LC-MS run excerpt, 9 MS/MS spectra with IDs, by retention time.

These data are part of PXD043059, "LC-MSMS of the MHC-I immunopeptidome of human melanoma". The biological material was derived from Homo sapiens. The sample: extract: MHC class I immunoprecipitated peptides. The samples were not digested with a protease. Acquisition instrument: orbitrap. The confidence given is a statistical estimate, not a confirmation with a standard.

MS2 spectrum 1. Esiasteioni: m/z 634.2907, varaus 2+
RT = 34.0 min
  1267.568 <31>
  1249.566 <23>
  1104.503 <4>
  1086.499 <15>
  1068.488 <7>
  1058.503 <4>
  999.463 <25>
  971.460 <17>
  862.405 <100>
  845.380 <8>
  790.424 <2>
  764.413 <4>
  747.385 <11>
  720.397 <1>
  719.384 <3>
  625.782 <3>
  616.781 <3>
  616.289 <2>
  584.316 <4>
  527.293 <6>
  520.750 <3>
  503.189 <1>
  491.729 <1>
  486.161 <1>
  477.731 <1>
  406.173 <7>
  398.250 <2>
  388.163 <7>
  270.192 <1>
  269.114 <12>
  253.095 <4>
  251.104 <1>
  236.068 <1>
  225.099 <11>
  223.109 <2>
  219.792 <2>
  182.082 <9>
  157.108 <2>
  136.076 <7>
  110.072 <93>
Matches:
- RLQEGYDHSY (99%)
Modifications: none
Source protein: S-formylglutathione hydrolase (ESD, P10768)
Location: 253-262
Protein's organism: Homo sapiens
Observed mass: 1266.567 Da
Matched peaks: y1+ = 182.082, y2+ = 269.114, y3+ = 406.173, b2+ = 270.192, b3+ = 398.250, b4+ = 527.293, b5+ = 584.316, b6+ = 747.385, b7+ = 862.405, b8+ = 999.463, b9+ = 1086.499, y2-H2O+ = 251.104, y3-H2O+ = 388.163, y4-H2O+ = 503.189, b7-NH3+ = 845.380, b8-NH3++ = 491.729, b9-H2O+ = 1068.488, a6+ = 719.384, a9+ = 1058.503, prec-NH3++ = 625.782, prec+ = 1267.568, int HS = 225.099, int DH = 253.095, immonium H = 110.072, immonium Y = 136.076

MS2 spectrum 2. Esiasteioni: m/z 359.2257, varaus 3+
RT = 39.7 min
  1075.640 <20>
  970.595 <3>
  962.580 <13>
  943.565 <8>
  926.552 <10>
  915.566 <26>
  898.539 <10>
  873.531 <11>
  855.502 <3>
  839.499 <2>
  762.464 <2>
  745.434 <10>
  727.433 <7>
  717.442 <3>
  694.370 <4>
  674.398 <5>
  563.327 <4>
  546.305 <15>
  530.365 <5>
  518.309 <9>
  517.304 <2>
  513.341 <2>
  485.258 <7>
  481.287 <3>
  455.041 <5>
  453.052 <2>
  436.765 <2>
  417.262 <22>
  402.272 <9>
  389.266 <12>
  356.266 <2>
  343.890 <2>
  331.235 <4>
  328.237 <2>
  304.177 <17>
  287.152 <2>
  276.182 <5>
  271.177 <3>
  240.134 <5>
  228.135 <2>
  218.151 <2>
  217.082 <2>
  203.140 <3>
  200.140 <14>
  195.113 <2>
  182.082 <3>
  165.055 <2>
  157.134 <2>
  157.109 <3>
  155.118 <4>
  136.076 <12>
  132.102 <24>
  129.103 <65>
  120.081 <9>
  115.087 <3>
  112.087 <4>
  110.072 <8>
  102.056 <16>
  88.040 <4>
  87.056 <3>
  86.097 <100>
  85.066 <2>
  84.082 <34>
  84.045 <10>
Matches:
- RFLEKAKAL (99%)
Modifications: none
Source protein: Laminin subunit beta-1 (LAMB1, P07942)
Location: 1199-1207
Protein's organism: Homo sapiens
Observed mass: 1074.655 Da
Matched peaks: y1+ = 132.102, y2+ = 203.140, y3+ = 331.235, y4+ = 402.272, y5+ = 530.365, b2+ = 304.177, b3+ = 417.262, b4+ = 546.305, b5+ = 674.398, b6+ = 745.434, b7+ = 873.531, y5-NH3+ = 513.341, b2-NH3+ = 287.152, b6-H2O+ = 727.433, b8-H2O+ = 926.552, a2+ = 276.182, a3+ = 389.266, a4+ = 518.309, a6+ = 717.442, int KA = 200.140, int AKA = 271.177, int KAK = 328.237, immonium E-H2O = 84.045, immonium K-NH3 = 84.082, immonium L/I = 86.097, immonium E = 102.056, immonium R-NH3 = 112.087, immonium F = 120.081

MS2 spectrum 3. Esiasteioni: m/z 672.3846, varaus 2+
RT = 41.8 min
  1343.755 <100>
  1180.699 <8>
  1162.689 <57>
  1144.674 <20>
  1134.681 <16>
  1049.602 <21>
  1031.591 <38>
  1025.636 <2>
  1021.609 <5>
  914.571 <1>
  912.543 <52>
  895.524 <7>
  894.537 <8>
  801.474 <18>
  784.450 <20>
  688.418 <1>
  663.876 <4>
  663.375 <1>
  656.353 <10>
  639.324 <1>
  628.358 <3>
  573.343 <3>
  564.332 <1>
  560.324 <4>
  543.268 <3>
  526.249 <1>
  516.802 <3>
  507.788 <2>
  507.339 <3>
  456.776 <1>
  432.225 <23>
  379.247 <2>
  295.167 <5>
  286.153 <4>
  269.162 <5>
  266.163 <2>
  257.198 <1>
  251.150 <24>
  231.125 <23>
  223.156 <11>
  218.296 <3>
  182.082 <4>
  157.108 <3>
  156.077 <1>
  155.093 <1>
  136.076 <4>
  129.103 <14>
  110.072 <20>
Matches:
- REWAIKKHLY (99%)
Modifications: none
Source protein: Large ribosomal subunit protein uL18m (MRPL18, Q9H0U6)
Location: 108-117
Protein's organism: Homo sapiens
Observed mass: 1342.755 Da
Matched peaks: y1+ = 182.082, y2+ = 295.167, y3+ = 432.225, y4+ = 560.324, y5+ = 688.418, b2+ = 286.153, b4+ = 543.268, b5+ = 656.353, b6+ = 784.450, b7+ = 912.543, b7++ = 456.776, b8+ = 1049.602, b9+ = 1162.689, b4-NH3+ = 526.249, b5-NH3+ = 639.324, b7-H2O+ = 894.537, b7-NH3+ = 895.524, b8-H2O+ = 1031.591, b9-H2O+ = 1144.674, b9-NH3++ = 573.343, a5+ = 628.358, a8+ = 1021.609, prec-H2O++ = 663.375, prec-NH3++ = 663.876, prec+ = 1343.755, int HL-CO = 223.156, int HL = 251.150, int KK = 257.198, int KH = 266.163, int KHL = 379.247, int IKKH = 507.339, immonium H = 110.072, immonium Y = 136.076

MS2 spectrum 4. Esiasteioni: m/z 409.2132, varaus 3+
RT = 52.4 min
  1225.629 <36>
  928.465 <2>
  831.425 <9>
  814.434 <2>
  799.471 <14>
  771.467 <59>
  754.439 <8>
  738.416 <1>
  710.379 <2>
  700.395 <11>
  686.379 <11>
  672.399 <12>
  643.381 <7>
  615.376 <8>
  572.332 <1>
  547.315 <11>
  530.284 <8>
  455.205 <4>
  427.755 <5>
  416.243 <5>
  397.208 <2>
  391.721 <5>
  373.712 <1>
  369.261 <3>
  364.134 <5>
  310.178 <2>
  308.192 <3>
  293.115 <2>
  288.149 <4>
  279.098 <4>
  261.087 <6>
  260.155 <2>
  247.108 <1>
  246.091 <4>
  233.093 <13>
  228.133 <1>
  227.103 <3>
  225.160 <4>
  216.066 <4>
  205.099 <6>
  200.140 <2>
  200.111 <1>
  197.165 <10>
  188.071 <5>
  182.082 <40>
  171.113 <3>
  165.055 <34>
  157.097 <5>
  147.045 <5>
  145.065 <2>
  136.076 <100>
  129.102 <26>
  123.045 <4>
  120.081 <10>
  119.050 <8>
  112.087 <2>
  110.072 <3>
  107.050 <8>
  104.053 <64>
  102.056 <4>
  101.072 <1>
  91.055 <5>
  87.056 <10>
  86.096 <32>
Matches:
- RMKNIGVMNY (99%)
Modifications: none
Source protein: TATA box-binding protein-associated factor RNA polymerase I subunit A (TAF1A, Q15573)
Location: 124-133
Protein's organism: Homo sapiens
Observed mass: 1224.618 Da
Matched peaks: y1+ = 182.082, b2+ = 288.149, b3+ = 416.243, b4+ = 530.284, b5+ = 643.381, b6+ = 700.395, b7+ = 799.471, y2-NH3+ = 279.098, b3-NH3++ = 200.111, b7-NH3++ = 391.721, a2+ = 260.155, a5+ = 615.376, a6+ = 672.399, a7+ = 771.467, prec+ = 1225.629, int GV-CO = 129.102, int GV = 157.097, int IG = 171.113, int NI-CO = 200.140, int NI = 228.133, int MN = 246.091, immonium L/I = 86.096, immonium N = 87.056, immonium M = 104.053, immonium R-NH3 = 112.087, immonium Y = 136.076

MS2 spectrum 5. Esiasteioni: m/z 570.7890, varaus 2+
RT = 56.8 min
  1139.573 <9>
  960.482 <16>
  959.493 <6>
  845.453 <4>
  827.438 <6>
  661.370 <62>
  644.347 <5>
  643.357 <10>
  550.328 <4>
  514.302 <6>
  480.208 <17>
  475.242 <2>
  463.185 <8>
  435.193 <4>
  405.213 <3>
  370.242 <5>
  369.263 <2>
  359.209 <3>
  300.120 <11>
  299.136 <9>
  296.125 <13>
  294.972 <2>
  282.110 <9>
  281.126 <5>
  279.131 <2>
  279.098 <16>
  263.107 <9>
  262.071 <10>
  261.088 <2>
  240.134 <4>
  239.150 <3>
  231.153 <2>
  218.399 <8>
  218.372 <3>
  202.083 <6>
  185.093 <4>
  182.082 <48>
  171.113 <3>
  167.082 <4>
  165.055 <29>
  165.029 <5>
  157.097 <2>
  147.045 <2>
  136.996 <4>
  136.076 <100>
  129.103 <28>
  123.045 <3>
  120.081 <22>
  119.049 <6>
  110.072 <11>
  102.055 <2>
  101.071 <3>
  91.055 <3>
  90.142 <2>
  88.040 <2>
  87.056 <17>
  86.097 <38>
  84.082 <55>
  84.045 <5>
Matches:
- KQLGSFPSNY (99%)
Modifications: none
Source protein: Endophilin-B1 (SH3GLB1, Q9Y371)
Location: 250-259
Protein's organism: Homo sapiens
Observed mass: 1139.563 Da
Matched peaks: y1+ = 182.082, y2+ = 296.125, y4+ = 480.208, b3+ = 370.242, b5+ = 514.302, b6+ = 661.370, b8+ = 845.453, b9+ = 959.493, y2-NH3+ = 279.098, y4-NH3+ = 463.185, b2-H2O+ = 239.150, b2-NH3+ = 240.134, b6-H2O+ = 643.357, b6-NH3+ = 644.347, b8-H2O+ = 827.438, int PS-CO = 157.097, int PS-H2O = 167.082, int LG = 171.113, int PS = 185.093, int SN = 202.083, int PSN-H2O = 281.126, int PSN = 299.136, int LGSF = 405.213, immonium Q-NH3 = 84.045, immonium K-NH3 = 84.082, immonium L/I = 86.097, immonium N = 87.056, immonium Q = 101.071, immonium F = 120.081, immonium Y = 136.076

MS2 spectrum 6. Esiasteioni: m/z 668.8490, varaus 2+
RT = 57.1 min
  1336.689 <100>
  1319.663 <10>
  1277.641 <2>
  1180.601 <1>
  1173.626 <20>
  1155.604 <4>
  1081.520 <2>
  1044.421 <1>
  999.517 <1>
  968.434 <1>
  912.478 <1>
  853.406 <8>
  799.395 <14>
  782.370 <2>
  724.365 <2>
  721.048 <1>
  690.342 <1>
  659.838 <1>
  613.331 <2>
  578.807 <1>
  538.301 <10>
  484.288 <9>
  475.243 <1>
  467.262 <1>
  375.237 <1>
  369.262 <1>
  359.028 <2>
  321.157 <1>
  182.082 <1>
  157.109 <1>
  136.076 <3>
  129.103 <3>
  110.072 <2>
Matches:
- RVLDEADLSRY (99%)
Modifications: none
Source protein: Protocadherin alpha-1 (PCDHA1, Q9Y5I3)
Location: 635-645
Protein's organism: Homo sapiens
Observed mass: 1335.683 Da
Matched peaks: y1+ = 182.082, y4+ = 538.301, y6+ = 724.365, y7+ = 853.406, y8+ = 968.434, y9+ = 1081.520, b3+ = 369.262, b4+ = 484.288, b5+ = 613.331, b7+ = 799.395, b8+ = 912.478, b9+ = 999.517, b10+ = 1155.604, y2-NH3+ = 321.157, b4-NH3+ = 467.262, b7-NH3+ = 782.370, prec-H2O++ = 659.838, prec+ = 1336.689, immonium Y = 136.076

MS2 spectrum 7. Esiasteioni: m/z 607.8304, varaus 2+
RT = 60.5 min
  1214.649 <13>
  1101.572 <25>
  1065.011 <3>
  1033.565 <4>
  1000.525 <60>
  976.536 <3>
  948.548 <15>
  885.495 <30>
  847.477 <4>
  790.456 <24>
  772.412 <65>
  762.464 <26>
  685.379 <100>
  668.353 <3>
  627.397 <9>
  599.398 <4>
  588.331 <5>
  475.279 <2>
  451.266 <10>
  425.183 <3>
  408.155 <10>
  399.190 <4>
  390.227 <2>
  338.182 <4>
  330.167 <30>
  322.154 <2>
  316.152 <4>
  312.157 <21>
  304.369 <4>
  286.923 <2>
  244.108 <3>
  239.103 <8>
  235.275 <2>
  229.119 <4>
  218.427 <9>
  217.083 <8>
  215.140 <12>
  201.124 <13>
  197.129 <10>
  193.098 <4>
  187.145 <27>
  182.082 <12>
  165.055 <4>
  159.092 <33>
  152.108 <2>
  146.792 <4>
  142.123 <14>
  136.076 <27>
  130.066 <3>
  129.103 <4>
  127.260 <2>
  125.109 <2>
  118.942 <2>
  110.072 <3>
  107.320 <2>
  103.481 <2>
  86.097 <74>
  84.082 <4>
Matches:
- LTDLSPHLRY (99%)
Modifications: none
Source protein: Neural cell adhesion molecule L1 (L1CAM, P32004)
Location: 980-989
Protein's organism: Homo sapiens
Observed mass: 1213.646 Da
Matched peaks: y1+ = 182.082, y2+ = 338.182, y3+ = 451.266, y4+ = 588.331, y5+ = 685.379, y6+ = 772.412, y7+ = 885.495, y8+ = 1000.525, y9+ = 1101.572, b2+ = 215.140, b3+ = 330.167, y5-NH3+ = 668.353, b2-H2O+ = 197.129, b3-H2O+ = 312.157, a2+ = 187.145, prec+ = 1214.649, int LS = 201.124, int TD = 217.083, int DL = 229.119, int DLS = 316.152, int SPH = 322.154, immonium L/I = 86.097, immonium H = 110.072, immonium Y = 136.076
Likely co-fragmented peptide: RTKAGLYWGY/2 at m/z 607.82, with y2+ = 239.103, y3+ = 425.183, b6+ = 627.397, b7+ = 790.456, b8+ = 976.536, b9+ = 1033.565

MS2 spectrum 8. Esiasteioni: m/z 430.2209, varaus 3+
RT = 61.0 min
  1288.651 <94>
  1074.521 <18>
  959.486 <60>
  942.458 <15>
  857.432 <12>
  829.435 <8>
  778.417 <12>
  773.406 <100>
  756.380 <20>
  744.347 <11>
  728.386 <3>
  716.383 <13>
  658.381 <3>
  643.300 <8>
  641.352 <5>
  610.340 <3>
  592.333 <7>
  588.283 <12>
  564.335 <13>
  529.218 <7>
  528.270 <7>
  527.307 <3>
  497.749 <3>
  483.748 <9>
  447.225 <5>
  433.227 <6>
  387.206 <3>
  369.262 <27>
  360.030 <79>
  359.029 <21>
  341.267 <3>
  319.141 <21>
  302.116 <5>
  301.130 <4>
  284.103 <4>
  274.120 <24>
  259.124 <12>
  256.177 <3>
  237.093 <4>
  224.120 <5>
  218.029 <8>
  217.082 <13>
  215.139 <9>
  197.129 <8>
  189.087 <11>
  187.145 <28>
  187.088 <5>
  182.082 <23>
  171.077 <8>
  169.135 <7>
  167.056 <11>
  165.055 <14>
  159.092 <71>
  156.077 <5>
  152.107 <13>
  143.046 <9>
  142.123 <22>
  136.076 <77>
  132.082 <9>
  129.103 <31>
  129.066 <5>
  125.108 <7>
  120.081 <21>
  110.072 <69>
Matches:
- LTDWGQRLHY (99%)
Modifications: none
Source protein: Fanconi anemia group F protein (FANCF, Q9NPI8)
Location: 278-287
Protein's organism: Homo sapiens
Observed mass: 1287.641 Da
Matched peaks: y1+ = 182.082, y2+ = 319.141, y5+ = 716.383, y6+ = 773.406, y6++ = 387.206, y7+ = 959.486, y8+ = 1074.521, y9++ = 588.283, b2+ = 215.139, b7+ = 857.432, y2-H2O+ = 301.130, y6-NH3+ = 756.380, y7-NH3+ = 942.458, b2-H2O+ = 197.129, a2+ = 187.145, a7+ = 829.435, prec+ = 1288.651, int TD-CO = 189.087, int TD = 217.082, int DW-CO = 274.120, int DW = 302.116, int WGQR = 528.270, immonium H = 110.072, immonium Y = 136.076, immonium W = 159.092

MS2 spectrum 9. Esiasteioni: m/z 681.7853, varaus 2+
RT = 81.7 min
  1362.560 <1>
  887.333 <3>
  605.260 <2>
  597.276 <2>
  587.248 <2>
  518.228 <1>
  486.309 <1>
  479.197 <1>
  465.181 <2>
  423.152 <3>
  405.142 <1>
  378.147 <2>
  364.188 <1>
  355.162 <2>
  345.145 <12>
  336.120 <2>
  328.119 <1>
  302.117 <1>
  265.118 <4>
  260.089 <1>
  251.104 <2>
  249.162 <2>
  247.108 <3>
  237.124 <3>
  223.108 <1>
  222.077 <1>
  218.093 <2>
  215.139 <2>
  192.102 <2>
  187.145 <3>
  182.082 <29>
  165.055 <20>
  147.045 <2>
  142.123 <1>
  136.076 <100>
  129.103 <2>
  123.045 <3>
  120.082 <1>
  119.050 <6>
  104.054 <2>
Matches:
- YTMSYGDSLYY (90%)
Modifications: none
Source protein: RNA-binding protein 4 (RBM4, Q9BWF3)
Location: 201-211
Protein's organism: Homo sapiens
Observed mass: 1361.556 Da
Matched peaks: y1+ = 182.082, y2+ = 345.145, b2+ = 265.118, b2-H2O+ = 247.108, b3-H2O+ = 378.147, b4-H2O+ = 465.181, b8-H2O+ = 887.333, a2+ = 237.124, prec+ = 1362.560, int SY-CO = 223.108, int SY = 251.104, int GDS = 260.089, int YGD = 336.120, int SLY = 364.188, int SYGD = 423.152, immonium M = 104.054, immonium Y = 136.076